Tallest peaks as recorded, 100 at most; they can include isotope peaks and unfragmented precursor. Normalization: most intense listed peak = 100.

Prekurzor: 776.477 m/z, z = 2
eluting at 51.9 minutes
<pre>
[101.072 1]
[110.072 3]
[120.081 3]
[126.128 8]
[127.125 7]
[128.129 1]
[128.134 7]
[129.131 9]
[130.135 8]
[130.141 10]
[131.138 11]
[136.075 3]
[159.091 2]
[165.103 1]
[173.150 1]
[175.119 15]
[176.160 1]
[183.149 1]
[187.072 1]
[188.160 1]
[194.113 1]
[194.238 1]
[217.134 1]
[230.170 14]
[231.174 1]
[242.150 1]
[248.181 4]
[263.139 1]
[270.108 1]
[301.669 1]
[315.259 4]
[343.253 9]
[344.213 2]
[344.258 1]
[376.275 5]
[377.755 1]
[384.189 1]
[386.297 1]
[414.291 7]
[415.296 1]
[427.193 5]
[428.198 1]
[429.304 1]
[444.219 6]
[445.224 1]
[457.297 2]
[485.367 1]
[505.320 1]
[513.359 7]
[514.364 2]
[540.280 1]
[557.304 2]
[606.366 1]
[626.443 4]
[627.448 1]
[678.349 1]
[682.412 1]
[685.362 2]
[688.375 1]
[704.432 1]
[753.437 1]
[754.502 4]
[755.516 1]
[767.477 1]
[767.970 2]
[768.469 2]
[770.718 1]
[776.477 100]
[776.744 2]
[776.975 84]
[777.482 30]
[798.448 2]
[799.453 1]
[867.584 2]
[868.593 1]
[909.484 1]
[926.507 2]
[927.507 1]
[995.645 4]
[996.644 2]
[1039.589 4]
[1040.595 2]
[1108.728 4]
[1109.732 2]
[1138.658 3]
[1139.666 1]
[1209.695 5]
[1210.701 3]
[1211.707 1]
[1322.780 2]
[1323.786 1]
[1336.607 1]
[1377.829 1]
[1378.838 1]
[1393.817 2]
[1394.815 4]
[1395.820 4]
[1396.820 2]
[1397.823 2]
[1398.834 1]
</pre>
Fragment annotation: 175.119 [y1 +R], 444.219 [y4 +PGD], 557.304 [y5 +L], 685.362 [y6 +Q], 798.448 [y7 +L], 926.507 [y8 +Q], 1039.589 [y9 +L], 1138.658 [y10 +V], 1209.695 [y11 +A], 343.253 [b1 +(tmt)-L], 414.291 [b2 +A], 513.359 [b3 +V], 626.443 [b4 +L], 754.502 [b5 +Q], 867.584 [b6 +L], 995.645 [b7 +Q], 1108.728 [b8 +L], 1377.829 [b11 +PGD], 427.193 [y4-17], 540.280 [y5-17], 909.484 [y8-17], 315.259 [a1], 386.297 [a2], 485.367 [a3], 776.477 [precursor^2+], 242.150 [internal LQ], 270.108 [internal PGD], 101.072 [imm. Q], 230.170 [cleaved tag], 126.128 [tag reporter], 127.125 [tag reporter], 128.129 [tag reporter], 128.134 [tag reporter], 129.131 [tag reporter], 130.135 [tag reporter], 130.141 [tag reporter], 131.138 [tag reporter], 231.174 [cleaved tag M+1], 344.258 [b1 M+1], 415.296 [b2 M+1], 428.198 [y4-17 M+1], 445.224 [y4 M+1], 514.364 [b3 M+1], 627.448 [b4 M+1], 776.975 [precursor^2+ M+1], 777.482 [precursor^2+ M+2], 799.453 [y7 M+1], 868.593 [b6 M+1], 927.507 [y8 M+1], 996.644 [b7 M+1], 1040.595 [y9 M+1], 1109.732 [b8 M+1], 1139.666 [y10 M+1], 1210.701 [y11 M+1], 1211.707 [y11 M+2], 1378.838 [b11 M+1]
Candidates:
1. (tmt)-LAVLQLQLPGDR | 0.99
Mods: a TMT 6/10/11-plex tag on the N-terminus
Monoisotopic mass: 1550.9347 Da
Matched intensity: 85%
Backbone bonds with an ion: 9 of 11
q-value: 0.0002
Order taken from the database: P9-D11

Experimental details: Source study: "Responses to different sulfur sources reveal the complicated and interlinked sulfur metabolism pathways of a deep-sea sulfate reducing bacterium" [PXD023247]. Source organism: Oceanidesulfovibrio marinus. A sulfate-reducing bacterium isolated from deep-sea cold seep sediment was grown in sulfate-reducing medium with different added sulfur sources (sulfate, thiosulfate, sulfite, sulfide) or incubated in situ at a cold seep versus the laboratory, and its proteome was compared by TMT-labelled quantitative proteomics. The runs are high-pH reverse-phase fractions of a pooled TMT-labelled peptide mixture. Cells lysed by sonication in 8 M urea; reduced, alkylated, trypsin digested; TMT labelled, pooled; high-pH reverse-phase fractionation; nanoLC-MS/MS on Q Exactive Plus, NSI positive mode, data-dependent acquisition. Conditions of this sample: run type: fraction series; strain: CS1; material: cells. Protease for the digest: trypsin. Recorded with HCD fragmentation (instrument: Q Exactive Plus).